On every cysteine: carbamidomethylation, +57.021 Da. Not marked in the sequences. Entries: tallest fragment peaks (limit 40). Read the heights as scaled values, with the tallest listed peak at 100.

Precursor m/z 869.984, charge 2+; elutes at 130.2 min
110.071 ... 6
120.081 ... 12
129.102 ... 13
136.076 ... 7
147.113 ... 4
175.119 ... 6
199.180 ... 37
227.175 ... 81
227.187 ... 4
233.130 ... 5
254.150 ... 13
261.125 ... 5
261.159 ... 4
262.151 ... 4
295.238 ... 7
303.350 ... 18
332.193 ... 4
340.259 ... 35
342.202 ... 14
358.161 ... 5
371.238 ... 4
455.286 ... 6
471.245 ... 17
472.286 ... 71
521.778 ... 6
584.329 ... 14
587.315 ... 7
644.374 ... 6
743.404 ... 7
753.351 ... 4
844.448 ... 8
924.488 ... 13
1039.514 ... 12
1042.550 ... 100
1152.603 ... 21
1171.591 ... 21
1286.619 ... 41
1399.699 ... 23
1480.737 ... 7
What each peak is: 175.119: y1; 199.180: a2; 227.175: b2; 262.151: y2; 340.259: b3; 342.202: ILD internal; 358.161: LDE internal; 455.286: LILD internal; 471.245: ILDE internal; 472.286: y4; 521.778: y10(2+); 587.315: y5; 743.404: y7; 844.448: y8; 1042.550: y10; 1171.591: y11; 1286.619: y12; 1399.699: y13
Possible peptides:
- LLILDEPTTGVDPISR: 99%
Matched intensity: 73%; Bond coverage: 11 of 15; Protein: ABC transporter, ATP-binding/permease protein (NAMH_1646, B9L6N8); Protein positions: 154-169; Neutral mass: 1737.953 Da; Peptide ends: one end was not made by the enzyme

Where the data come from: Organism of origin: Nautilia sp. PV-1. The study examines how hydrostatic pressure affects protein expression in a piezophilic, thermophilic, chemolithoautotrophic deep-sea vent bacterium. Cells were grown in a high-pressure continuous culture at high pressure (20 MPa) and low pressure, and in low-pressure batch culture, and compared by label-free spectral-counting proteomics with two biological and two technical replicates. The sample: strain: PV-1; material: cells; genome: NZ_CP026530. Cleaved with trypsin. Spectra from Q Exactive HF.